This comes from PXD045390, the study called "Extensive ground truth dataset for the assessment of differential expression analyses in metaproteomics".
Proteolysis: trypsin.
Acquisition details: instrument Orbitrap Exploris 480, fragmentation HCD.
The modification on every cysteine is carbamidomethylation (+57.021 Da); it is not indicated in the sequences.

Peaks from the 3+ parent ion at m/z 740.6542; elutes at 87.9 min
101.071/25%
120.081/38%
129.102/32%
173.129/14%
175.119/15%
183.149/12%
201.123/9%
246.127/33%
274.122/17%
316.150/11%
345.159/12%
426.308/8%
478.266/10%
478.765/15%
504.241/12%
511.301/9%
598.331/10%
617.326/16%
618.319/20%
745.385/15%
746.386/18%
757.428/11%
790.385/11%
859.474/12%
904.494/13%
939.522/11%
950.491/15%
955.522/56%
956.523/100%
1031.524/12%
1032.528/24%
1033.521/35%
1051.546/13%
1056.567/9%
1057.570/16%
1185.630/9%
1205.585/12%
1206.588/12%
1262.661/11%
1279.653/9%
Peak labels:
y(1) +R 175.119
y(7) 790.385
y(9)-NH3(2+) 504.241
immonium Q 101.071
immonium F 120.081
Proposed peptide: MDASTQSTDTTGSFTAAAWDR, toss-up
Neutral mass: 2218.941 Da
Probably mixed in: KIAIGEGSFQQTPLQIEAER (3+, m/z 739.06): b(4) 426.308, y(5) 617.326, y(6) 745.385, y(8) 955.522, y(9) 1056.567